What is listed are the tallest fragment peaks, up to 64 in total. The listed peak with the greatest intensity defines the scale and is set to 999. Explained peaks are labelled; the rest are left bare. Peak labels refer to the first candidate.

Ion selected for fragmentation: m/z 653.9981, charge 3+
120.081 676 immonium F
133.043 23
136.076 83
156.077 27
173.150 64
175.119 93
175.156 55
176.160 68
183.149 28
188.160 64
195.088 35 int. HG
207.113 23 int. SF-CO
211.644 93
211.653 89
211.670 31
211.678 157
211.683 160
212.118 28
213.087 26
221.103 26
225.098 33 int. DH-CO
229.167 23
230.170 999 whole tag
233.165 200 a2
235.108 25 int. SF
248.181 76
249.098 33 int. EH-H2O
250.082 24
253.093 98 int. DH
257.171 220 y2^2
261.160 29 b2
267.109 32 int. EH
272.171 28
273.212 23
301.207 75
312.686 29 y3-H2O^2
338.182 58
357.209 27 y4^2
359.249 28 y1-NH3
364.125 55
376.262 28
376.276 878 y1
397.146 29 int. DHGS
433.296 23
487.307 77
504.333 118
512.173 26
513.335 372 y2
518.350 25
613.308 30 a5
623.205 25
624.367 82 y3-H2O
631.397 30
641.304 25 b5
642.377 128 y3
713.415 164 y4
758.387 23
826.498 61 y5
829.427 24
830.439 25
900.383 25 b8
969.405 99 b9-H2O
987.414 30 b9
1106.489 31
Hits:
  FLQDHGSDSFLAEHK[+229.1629], 99%
Modifications: a TMT 6/10/11-plex tag on K15
Error: +1.8 ppm
Share of listed intensity explained: 70%
Protein match: Peptidyl-prolyl cis-trans isomerase FKBP3 (Fkbp3, Q62446)
Species: Mus musculus

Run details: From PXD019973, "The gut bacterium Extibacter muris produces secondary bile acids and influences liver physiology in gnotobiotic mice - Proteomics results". Derived from Mus musculus. Sample details: material: liver. Digest: trypsin. Data acquired on Q Exactive HF.